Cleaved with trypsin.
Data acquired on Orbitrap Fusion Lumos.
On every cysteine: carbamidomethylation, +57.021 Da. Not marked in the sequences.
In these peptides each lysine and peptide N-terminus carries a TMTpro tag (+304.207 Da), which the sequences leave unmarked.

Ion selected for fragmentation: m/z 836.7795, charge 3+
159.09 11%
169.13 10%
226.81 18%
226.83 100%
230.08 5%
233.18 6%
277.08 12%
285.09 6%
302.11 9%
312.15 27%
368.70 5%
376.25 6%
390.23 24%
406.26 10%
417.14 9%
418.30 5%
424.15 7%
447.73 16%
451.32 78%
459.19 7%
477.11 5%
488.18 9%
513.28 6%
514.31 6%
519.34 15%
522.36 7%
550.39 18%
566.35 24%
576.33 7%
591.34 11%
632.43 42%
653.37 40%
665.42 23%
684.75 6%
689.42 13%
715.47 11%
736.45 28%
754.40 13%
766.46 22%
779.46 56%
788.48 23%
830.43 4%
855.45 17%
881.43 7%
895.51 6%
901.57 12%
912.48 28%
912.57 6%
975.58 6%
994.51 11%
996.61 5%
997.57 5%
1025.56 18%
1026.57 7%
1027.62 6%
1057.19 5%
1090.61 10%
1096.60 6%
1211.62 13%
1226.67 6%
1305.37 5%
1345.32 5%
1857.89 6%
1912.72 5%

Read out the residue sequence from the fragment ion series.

Taking the precursor at m/z 836.7795 with its charge of 3+, we get a neutral mass of 2507.317 Da.

Series: y; read from: C-terminus; start: water plus a proton (19.018):
y1 451.32: +432.30 = K(+304.21)
y2 550.39: +99.07 = V
y3 665.42: +115.03 = D
y4 736.45: +71.03 = A
y6 996.61: +260.16 = perhaps F + L/I (order unknown)
Delta (MH+ - last y): 1511.71 = an open gap

b series, read from the N-terminus, beginning at a proton (1.007):
b1 376.25: +375.24 = A with the terminal +304.21
b3 591.34: +215.09 = perhaps N + T, or Q + S (order unknown)
b4 754.40: +163.06 = Y
b5 855.45: +101.05 = T
b6 912.48: +57.03 = G
b7 1025.56: +113.08 = L/I
b8 1096.60: +71.04 = A
b9 1211.62: +115.02 = D

Given the precursor mass, the b ion at 1211.62 and the y ion at 996.61 break bonds that are 301.10 apart: perhaps D + W (order unknown)

Combined: A[215.09]YTGLAD[301.10][260.16]ADVK. These steps give only the mass of each gap. Each L may be isoleucine.

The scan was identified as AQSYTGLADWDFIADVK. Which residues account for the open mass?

215.09 Da is QS, whose residues add up to 215.091.
301.10 Da is WD, whose residues add up to 301.106.
260.16 Da is FI, whose residues add up to 260.152.
Total: 2507.319 Da calculated, 2507.317 Da from the precursor.

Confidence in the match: very strong
Fragment annotation: [(451.32, "y_1"), (736.45, "y_4"), (912.48, "b_6"), (665.42, "y_3"), (1025.56, "b_7"), (550.39, "y_2"), (855.45, "b_5"), (754.40, "b_4"), (1211.62, "b_9"), (994.51, "y_15-NH3(2+)"), (591.34, "b_3"), (159.09, "immonium W"), (488.18, "internal ADWD"), (1096.60, "b_8"), (376.25, "b_1"), (996.61, "y_6"), (997.57, "a_7")]
Apparently also in the isolation window: TIIM[Oxidation]PVDVFEM[Oxidation]ELSDK [z=3] - b_2 519.34, y_2 566.35, b_3 632.43, y_3 653.37, y_4 766.46, b_4 779.46, y_5 895.51, b_6 975.58, b_7 1090.61